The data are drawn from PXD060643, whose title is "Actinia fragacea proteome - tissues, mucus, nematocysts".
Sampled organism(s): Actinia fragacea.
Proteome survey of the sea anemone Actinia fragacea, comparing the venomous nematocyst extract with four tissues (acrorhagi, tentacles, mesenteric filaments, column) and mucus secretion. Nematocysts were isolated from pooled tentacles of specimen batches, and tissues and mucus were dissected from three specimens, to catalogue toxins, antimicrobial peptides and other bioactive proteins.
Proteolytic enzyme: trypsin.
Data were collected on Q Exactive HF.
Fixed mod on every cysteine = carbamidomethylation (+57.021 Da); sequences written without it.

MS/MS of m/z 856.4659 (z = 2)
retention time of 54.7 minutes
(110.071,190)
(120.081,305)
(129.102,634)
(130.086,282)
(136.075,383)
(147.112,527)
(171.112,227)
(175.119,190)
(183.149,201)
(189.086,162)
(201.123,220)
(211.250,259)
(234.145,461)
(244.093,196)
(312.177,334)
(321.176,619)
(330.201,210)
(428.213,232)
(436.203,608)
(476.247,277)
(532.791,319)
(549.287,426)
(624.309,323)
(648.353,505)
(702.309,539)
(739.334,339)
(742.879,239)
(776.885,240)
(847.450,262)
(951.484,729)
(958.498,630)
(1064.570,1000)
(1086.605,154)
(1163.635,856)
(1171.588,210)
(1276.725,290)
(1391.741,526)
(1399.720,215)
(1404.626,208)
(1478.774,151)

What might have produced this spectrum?
SAPRPDDVLIVIDSSK (99%)

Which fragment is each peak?
129.10 y1-H2O
130.09 y1-NH3
147.11 y1
234.15 y2
321.18 y3
436.20 y4
476.25 b9 2+
532.79 b10 2+
549.29 y5
624.31 b6
648.35 y6
739.33 b7
847.45 precursor-H2O 2+
951.48 b9
1064.57 b10
1163.64 b11
1276.73 b12
1391.74 b13
1478.77 b14

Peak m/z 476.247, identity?
The m/z 476.247 peak is b9 2+, meaning the first 9 residues (SAPRPDDVL), charge 2+.

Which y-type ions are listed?
y1, y2, y3, y4, y5 and y6.

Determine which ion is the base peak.
What appears at m/z 1064.570 is b10, namely the first 10 residues (SAPRPDDVLI), charge 1+.